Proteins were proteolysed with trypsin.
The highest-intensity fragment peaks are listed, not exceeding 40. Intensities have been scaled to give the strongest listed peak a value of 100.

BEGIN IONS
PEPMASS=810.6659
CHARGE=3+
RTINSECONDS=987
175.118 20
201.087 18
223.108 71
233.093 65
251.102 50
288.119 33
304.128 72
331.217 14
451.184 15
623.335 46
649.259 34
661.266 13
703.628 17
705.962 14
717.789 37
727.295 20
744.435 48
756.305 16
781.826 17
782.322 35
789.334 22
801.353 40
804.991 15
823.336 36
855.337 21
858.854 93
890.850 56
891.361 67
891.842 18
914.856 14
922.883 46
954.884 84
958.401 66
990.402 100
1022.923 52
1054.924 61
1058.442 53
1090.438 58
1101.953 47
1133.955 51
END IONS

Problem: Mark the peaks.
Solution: y(15) 2+ (990.40); y(13)-CH4SO 2+ (858.85); y(14) 2+ (954.88); b(3)-H2O (304.13); a(2) (223.11); y(6)-NH3 (891.36); y(15)-CH4SO 2+ (958.40); b(2)-H2O (233.09); y(16) 2+ (1054.92); y(17) 2+ (1090.44); y(13) 2+ (890.85); y(17)-CH4SO 2+ (1058.44); y(16)-CH4SO 2+ (1022.92); y(18) 2+ (1133.96); b(2) (251.10); y(18)-CH4SO 2+ (1101.95); y(14)-CH4SO 2+ (922.88); y(10) 2+ (717.79); y(12)-CH4SO 2+ (823.34); y(9) 2+ (649.26); internal SAE (288.12); p-CH4SO 3+ (789.33); y(12) 2+ (855.34); y(1) (175.12); y(17) 3+ (727.30); internal AE (201.09); y(11) 2+ (781.83); y(18) 3+ (756.31); p-NH3 3+ (804.99); b(4) (451.18); y(2) (331.22)

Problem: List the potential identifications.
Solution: YSAEAQAM[Oxidation]QHQC[Carbamidomethyl]TC[Carbamidomethyl]C[Carbamidomethyl]QERR
Est. probability: 99%